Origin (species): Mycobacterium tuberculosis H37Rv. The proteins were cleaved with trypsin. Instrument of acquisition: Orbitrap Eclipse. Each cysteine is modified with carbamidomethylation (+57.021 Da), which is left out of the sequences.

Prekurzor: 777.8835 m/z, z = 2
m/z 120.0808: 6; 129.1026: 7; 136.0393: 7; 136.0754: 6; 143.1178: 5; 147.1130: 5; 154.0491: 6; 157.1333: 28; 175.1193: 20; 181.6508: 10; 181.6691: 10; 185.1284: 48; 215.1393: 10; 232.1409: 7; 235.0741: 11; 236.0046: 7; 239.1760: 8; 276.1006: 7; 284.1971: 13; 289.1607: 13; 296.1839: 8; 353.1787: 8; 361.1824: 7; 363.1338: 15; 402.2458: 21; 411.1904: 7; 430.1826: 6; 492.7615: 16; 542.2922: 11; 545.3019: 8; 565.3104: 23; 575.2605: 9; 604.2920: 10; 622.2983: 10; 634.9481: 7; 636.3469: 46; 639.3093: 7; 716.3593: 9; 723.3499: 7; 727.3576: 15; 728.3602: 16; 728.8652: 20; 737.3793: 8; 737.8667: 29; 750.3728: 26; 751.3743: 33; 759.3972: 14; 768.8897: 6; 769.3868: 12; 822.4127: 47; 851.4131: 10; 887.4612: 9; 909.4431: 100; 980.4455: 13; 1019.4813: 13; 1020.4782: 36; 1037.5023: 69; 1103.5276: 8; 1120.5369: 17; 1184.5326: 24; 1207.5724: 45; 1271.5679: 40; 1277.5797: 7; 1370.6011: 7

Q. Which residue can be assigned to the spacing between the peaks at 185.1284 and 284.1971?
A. The gap equals 99.0687 and corresponds to valine (V), which has a residue mass of 99.0684.

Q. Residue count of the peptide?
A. Its length is 14 residues.

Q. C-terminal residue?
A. R (arginine).

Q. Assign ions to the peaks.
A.
m/z 175.1193: y1 +R
m/z 289.1607: y2 +N
m/z 402.2458: y3 +L
m/z 565.3104: y4 +Y
m/z 636.3469: y5 +A
m/z 751.3743: y6 +D
m/z 822.4127: y7 +A
m/z 909.4431: y8 +S
m/z 1037.5023: y9 +Q
m/z 1184.5326: y10 +M[+15.9949]
m/z 1271.5679: y11 +S
m/z 185.1284: b2 +LA
m/z 284.1971: b3 +V
m/z 1020.4782: y9-NH3
m/z 1120.5369: y10-CH4SO
m/z 1207.5724: y11-CH4SO
m/z 157.1333: a2
m/z 235.0741: int(SM[+15.9949])
m/z 276.1006: int(M[+15.9949]Q)
m/z 363.1338: int(SM[+15.9949]Q)
m/z 136.0754: imm(Y)

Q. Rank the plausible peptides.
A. {"LAVSM[+15.9949]QSADAYLNR": "99%"}

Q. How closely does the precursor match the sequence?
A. Using the theoretical m/z of 777.8827, one obtains an error of +1.1 ppm.